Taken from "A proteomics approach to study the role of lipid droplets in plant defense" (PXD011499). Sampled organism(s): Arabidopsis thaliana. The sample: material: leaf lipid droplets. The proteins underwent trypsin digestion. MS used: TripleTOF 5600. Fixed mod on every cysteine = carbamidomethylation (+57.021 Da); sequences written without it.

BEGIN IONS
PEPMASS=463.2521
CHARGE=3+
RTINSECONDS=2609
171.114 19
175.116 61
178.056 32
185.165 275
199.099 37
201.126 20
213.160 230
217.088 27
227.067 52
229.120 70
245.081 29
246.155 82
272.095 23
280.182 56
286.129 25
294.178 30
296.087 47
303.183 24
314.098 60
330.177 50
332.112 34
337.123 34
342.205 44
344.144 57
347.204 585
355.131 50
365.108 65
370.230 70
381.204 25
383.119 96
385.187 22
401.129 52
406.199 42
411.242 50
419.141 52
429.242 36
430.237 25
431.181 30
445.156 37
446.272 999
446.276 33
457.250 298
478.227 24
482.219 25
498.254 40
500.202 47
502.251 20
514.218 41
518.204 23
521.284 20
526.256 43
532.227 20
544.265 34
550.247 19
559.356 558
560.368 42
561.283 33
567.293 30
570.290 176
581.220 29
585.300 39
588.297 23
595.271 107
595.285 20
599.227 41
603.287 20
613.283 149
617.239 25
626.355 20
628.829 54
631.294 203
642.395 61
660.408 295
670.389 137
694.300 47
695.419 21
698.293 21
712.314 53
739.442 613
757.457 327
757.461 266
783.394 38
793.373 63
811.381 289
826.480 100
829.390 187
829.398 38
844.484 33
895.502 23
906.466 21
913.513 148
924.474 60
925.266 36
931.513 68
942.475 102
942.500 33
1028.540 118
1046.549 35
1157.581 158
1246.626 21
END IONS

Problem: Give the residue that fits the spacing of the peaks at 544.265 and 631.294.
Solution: The gap comes to 87.029. The residue that fits is serine (S), residue mass 87.032.

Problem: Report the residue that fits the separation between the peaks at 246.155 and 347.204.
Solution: A difference of 101.049 is observed; it matches threonine (T), residue mass 101.048.

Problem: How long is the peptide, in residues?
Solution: Length: 13 residues.

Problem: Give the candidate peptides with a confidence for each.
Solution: {"IVEDSSPTLVTAR": "very high"}

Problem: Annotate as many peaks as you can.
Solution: y1 (175.12) | a2 (185.17) | b2 (213.16) | VE internal (229.12) | y2 (246.16) | y5²⁺ (280.18) | EDS-H2O internal (314.10) | y3-NH3 (330.18) | EDS internal (332.11) | b3 (342.21) | VED internal (344.14) | y3 (347.20) | y7-H2O²⁺ (370.23) | EDSS internal (419.14) | y4-NH3 (429.24) | y4 (446.27) | p-H2O³⁺ (457.25) | b5-H2O (526.26) | b5 (544.27) | y5 (559.36) | y11²⁺ (588.30) | b6-H2O (613.28) | y12-H2O²⁺ (628.83) | b6 (631.29) | y6-H2O (642.40) | y6 (660.41) | y7-H2O (739.44) | y7 (757.46) | b8-H2O (811.38) | y8-H2O (826.48) | b8 (829.39) | y8 (844.48) | y9-H2O (913.51) | b9-H2O (924.47) | y9 (931.51) | b9 (942.48) | y10-H2O (1028.54) | y10 (1046.55) | y11-H2O (1157.58)

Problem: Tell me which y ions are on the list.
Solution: y1, y2, y3, y4, y5, y6, y7, y8, y9, y10 and y11.

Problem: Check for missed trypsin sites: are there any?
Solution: Zero.

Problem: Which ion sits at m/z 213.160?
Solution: m/z 213.160 represents b2, namely the first 2 residues (IV), charge 1+.